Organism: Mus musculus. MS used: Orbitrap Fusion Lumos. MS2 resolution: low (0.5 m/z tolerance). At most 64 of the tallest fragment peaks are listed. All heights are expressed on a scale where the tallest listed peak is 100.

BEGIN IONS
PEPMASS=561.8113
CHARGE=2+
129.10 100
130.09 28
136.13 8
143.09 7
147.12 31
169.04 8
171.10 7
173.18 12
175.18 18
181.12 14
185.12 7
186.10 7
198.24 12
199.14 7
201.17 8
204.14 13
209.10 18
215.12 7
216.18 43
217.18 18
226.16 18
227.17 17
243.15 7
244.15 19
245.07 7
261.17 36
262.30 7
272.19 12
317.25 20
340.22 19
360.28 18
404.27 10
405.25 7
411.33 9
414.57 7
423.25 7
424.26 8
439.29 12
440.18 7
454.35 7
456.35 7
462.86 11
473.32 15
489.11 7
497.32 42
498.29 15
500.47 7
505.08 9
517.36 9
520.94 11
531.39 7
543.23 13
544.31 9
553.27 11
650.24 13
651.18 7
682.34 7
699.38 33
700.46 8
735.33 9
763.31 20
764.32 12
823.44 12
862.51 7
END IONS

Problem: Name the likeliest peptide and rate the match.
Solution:
1) (-17.03)-QPSKPEIVNK, 99%

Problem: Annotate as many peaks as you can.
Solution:
y1-H2O 129.10
y1 147.12
a2 181.12
b2 209.10
y2-H2O 243.15
y2-NH3 244.15
y2 261.17
y3 360.28
b4 424.26
y4-NH3 456.35
y4 473.32
y9-H2O(2+) 497.32
b6 650.24
b6 isotope 651.18
y6-NH3 682.34
y6 699.38
y6 isotope 700.46
b7 763.31
b7 isotope 764.32
b8 862.51

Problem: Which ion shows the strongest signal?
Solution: Ion: y1-H2O. m/z: 129.10. Corresponds to the last residue (K), charge 1+ after loss of water.

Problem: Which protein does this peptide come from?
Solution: CD166 antigen (Alcam, Q61490), residues 133 to 142.

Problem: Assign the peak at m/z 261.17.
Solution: The peak at m/z 261.17 comes from y2, that is, the last 2 residues (NK), charge 1+.

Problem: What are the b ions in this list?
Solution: b2, b4, b6, b7 and b8.